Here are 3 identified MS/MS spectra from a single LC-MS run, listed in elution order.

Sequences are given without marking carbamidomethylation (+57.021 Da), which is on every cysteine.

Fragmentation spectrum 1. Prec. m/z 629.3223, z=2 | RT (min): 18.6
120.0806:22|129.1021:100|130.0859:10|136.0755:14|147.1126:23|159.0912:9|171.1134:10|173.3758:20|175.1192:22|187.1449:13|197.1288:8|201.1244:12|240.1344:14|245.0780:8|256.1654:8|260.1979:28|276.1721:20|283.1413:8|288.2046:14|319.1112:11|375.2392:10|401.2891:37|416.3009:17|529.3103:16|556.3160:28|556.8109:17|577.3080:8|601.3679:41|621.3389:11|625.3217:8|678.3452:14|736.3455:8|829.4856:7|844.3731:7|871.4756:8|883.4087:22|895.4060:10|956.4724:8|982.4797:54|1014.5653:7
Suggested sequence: FKVEESYDLK [90%]
Assignments:
120.0806:22 "Imm-F"|129.1021:100 "y1-H2O"|130.0859:10 "y1-NH3"|136.0755:14 "Imm-Y"|147.1126:23 "y1"|159.0912:9 "?"|171.1134:10 "?"|173.3758:20 "?"|175.1192:22 "?"|187.1449:13 "?"|197.1288:8 "?"|201.1244:12 "?"|240.1344:14 "?"|245.0780:8 "?"|256.1654:8 "?"|260.1979:28 "y2"|276.1721:20 "b2"|283.1413:8 "?"|288.2046:14 "?"|319.1112:11 "?"|375.2392:10 "b3"|401.2891:37 "?"|416.3009:17 "?"|529.3103:16 "?"|556.3160:28 "?"|556.8109:17 "?"|577.3080:8 "?"|601.3679:41 "?"|621.3389:11 "?"|625.3217:8 "y5"|678.3452:14 "?"|736.3455:8 "y6-H2O"|829.4856:7 "?"|844.3731:7 "?"|871.4756:8 "?"|883.4087:22 "b7"|895.4060:10 "?"|956.4724:8 "?"|982.4797:54 "y8"|1014.5653:7 "?"

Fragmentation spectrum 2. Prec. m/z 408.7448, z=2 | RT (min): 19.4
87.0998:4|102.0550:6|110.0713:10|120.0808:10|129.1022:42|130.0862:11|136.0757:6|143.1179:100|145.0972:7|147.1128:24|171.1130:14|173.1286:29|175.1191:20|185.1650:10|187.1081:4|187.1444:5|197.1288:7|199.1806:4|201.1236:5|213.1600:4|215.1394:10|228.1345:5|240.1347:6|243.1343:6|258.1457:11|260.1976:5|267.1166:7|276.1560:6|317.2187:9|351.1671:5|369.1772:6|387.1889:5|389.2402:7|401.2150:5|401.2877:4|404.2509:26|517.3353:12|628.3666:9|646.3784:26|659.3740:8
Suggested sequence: VAEKIEK [90%]
Assignments:
87.0998:4 "?"|102.0550:6 "Imm-E"|110.0713:10 "?"|120.0808:10 "?"|129.1022:42 "y1-H2O"|130.0862:11 "y1-NH3"|136.0757:6 "?"|143.1179:100 "a2"|145.0972:7 "?"|147.1128:24 "y1"|171.1130:14 "b2"|173.1286:29 "?"|175.1191:20 "?"|185.1650:10 "?"|187.1081:4 "?"|187.1444:5 "?"|197.1288:7 "?"|199.1806:4 "?"|201.1236:5 "?"|213.1600:4 "?"|215.1394:10 "internal IE-CO"|228.1345:5 "?"|240.1347:6 "?"|243.1343:6 "internal IE"|258.1457:11 "y2-H2O"|260.1976:5 "?"|267.1166:7 "?"|276.1560:6 "y2"|317.2187:9 "?"|351.1671:5 "?"|369.1772:6 "?"|387.1889:5 "?"|389.2402:7 "y3"|401.2150:5 "?"|401.2877:4 "?"|404.2509:26 "?"|517.3353:12 "y4"|628.3666:9 "y5-H2O"|646.3784:26 "y5"|659.3740:8 "?"

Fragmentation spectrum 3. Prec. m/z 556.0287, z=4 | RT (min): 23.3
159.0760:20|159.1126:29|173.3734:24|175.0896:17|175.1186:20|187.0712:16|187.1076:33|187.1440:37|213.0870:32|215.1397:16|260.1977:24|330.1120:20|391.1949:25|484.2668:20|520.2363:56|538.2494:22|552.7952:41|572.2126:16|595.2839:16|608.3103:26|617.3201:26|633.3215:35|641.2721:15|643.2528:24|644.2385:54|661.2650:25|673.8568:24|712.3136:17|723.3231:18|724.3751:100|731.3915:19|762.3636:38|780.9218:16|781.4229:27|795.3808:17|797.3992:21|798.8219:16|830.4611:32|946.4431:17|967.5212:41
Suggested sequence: QAM(ox)ENALTIEHHVNDELLK [99%]
Assignments:
159.0760:20 "?"|159.1126:29 "?"|173.3734:24 "?"|175.0896:17 "?"|175.1186:20 "?"|187.0712:16 "?"|187.1076:33 "?"|187.1440:37 "y3++"|213.0870:32 "?"|215.1397:16 "internal LT"|260.1977:24 "y2"|330.1120:20 "b3-NH3"|391.1949:25 "?"|484.2668:20 "y8++"|520.2363:56 "?"|538.2494:22 "?"|552.7952:41 "y9++"|572.2126:16 "b5-H2O"|595.2839:16 "?"|608.3103:26 "y10-H2O++"|617.3201:26 "y10++"|633.3215:35 "?"|641.2721:15 "?"|643.2528:24 "b6-H2O"|644.2385:54 "b6-NH3"|661.2650:25 "b6"|673.8568:24 "y11++"|712.3136:17 "?"|723.3231:18 "?"|724.3751:100 "y12++"|731.3915:19 "y6"|762.3636:38 "?"|780.9218:16 "y13++"|781.4229:27 "y13++ 13C"|795.3808:17 "?"|797.3992:21 "?"|798.8219:16 "?"|830.4611:32 "y7"|946.4431:17 "?"|967.5212:41 "y8"

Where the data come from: The proteins had been digested by trypsin. For these measurements the instrument was LTQ Orbitrap Velos and fragmentation was done by HCD.